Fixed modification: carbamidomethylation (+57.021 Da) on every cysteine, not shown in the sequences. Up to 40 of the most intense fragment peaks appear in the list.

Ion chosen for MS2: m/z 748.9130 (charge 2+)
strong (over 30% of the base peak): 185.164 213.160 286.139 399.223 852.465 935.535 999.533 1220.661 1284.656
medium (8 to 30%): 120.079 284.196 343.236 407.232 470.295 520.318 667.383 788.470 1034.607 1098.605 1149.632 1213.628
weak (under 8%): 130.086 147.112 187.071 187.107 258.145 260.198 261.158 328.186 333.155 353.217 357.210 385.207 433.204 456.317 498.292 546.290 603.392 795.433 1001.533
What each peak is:
- 120.079: immonium F
- 130.086: y1-17
- 147.112: y1
- 185.164: a2
- 187.071: int AD
- 213.160: b2
- 260.198: y2
- 261.158: int FI
- 284.196: b3
- 286.139: int VAD
- 333.155: int FGQ
- 343.236: y3-64
- 385.207: int VADV
- 399.223: b4
- 407.232: y3
- 433.204: int ADVF
- 456.317: y4-64
- 470.295: a5
- 498.292: b5
- 520.318: y4
- 667.383: y5
- 788.470: y7-64
- 795.433: y6
- 852.465: y7
- 935.535: y8-64
- 999.533: y8
- 1034.607: y9-64
- 1098.605: y9
- 1149.632: y10-64
- 1213.628: y10
- 1220.661: y11-64
- 1284.656: y11
Proposed sequence: LVADVFGQFIM(+15.99)LK
Estimated confidence: 99%
PTMs: oxidation on M11
Elemental formula: C71H113N15O18S
Monoisotopic mass: 1495.8109 Da
Precursor mass error: +0.4 ppm
Matched intensity: 95%
Backbone bonds with an ion: 11 of 12
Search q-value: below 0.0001
Source protein: MEI5 protein (SMACR_08410, A0A8S8ZLR3)
Residues: 95-107

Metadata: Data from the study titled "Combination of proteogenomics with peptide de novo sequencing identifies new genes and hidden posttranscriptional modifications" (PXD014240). The analysed material came from Sordaria macrospora. Sample details: strain: R19027 (wild type); genotype: wild type; genome: PRJNA391581; material: mycelium; time: 7 days; medium: BMM liquid medium; method: trypsin digestion, pH 8. Protease for the digest: trypsin.